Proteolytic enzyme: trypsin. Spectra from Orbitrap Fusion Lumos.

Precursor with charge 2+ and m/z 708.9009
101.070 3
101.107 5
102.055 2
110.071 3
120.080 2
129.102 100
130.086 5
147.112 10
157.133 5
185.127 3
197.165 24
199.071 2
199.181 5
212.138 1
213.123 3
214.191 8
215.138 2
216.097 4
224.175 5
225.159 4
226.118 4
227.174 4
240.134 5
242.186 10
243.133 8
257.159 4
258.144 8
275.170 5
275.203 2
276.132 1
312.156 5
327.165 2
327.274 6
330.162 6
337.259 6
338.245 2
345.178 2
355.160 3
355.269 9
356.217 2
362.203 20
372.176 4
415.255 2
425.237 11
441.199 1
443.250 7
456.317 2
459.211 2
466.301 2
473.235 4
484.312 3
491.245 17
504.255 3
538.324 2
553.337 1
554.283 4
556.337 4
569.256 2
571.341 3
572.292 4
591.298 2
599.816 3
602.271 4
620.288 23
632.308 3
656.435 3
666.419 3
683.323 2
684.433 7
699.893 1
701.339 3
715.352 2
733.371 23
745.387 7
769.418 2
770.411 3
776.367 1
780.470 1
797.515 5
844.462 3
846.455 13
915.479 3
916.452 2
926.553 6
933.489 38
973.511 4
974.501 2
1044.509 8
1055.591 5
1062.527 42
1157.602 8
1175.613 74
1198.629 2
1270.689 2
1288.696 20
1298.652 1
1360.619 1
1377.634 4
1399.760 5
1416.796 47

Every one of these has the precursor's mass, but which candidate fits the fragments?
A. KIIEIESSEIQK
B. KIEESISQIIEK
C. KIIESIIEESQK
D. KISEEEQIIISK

Result: C, KIIESIIEESQK.

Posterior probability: 99%
Identified fragments: imm Q (101.07) | a1 (101.11) | imm E (102.06) | y1-H2O (129.10) | y1-NH3 (130.09) | y1 (147.11) | II-CO internal (199.18) | a2 (214.19) | IE-CO internal (215.14) | SQ internal (216.10) | b2-H2O (224.18) | b2-NH3 (225.16) | II internal (227.17) | b2 (242.19) | IE internal (243.13) | y2-H2O (257.16) | y2-NH3 (258.14) | y2 (275.17) | IES-H2O internal (312.16) | a3 (327.27) | IES internal (330.16) | b3-H2O (337.26) | b3-NH3 (338.25) | y3-NH3 (345.18) | b3 (355.27) | IIE internal (356.22) | y3 (362.20) | IEE internal (372.18) | IIES internal (443.25) | a4 (456.32) | IEES internal (459.21) | b4-H2O (466.30) | y4-H2O (473.24) | b4 (484.31) | y4 (491.25) | b5-H2O (553.34) | b5 (571.34) | y5-H2O (602.27) | y5 (620.29) | a6 (656.44) | b6-H2O (666.42) | b6 (684.43) | p-H2O(2+) (699.89) | y6 (733.37) | b7 (797.52) | y7 (846.46) | y8-H2O (915.48) | y8-NH3 (916.45) | b8 (926.55) | y8 (933.49) | y9-H2O (1044.51) | b9 (1055.59) | y9 (1062.53) | y10-H2O (1157.60) | y10 (1175.61) | b11 (1270.69) | y11 (1288.70) | p (1416.80)